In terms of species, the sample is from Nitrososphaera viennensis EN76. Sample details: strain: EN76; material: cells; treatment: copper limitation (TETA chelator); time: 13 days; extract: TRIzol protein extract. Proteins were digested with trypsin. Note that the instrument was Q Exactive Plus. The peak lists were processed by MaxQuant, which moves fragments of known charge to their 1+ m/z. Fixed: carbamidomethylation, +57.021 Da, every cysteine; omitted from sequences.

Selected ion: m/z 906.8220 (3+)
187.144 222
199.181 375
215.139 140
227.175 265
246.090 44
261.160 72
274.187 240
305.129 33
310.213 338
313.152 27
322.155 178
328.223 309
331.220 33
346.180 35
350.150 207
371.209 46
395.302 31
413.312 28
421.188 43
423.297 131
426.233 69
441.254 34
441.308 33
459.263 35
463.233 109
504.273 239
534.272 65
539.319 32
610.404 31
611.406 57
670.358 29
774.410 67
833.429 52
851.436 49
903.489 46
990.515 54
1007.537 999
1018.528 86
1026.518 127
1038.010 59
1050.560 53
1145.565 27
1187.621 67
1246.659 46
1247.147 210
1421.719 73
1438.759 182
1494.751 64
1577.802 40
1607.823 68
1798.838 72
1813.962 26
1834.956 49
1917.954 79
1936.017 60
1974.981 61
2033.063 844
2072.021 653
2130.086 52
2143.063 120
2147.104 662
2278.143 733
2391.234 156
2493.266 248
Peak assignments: y_2+ at 331.220; y_8+ at 1007.537; y_8++ at 504.273; y_13+ at 1494.751; y_14+ at 1607.823; y_16+ at 1834.956; y_17+ at 1936.017; y_18+ at 2033.063; y_19+ at 2147.104; y_20+ at 2278.143; y_21+ at 2391.234; b_2+ at 227.175; b_3+ at 328.223; b_4+ at 441.308; y_8-NH3+ at 990.515; y_19-NH3+ at 2130.086; b_3-H2O+ at 310.213; b_4-H2O+ at 423.297; a_2+ at 199.181; a_4+ at 413.312; int IT-CO at 187.144; int IT at 215.139; int MN at 246.090; int NPT at 313.152; int TIM at 346.180; int PTNL at 426.233; int ITIM at 459.263; int PTNLI at 539.319; int PTNLIM at 670.358
Plausible peptides: {"LITIMNPTNLIMVAADPHEIAERR": "90%"}
Mods: none
Molecular formula: C118H200N34O35S2
Calculated mass: 2717.4357 Da
Mass error: +3.1 ppm
Share of listed intensity explained: 63%
Bond coverage: 11 of 23
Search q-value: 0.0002
Source protein: Adenylate kinase (adkA, A0A060HR20)
Location: 111-134
Taxon: Nitrososphaera viennensis
Precursor neutral mass: 2717.444 Da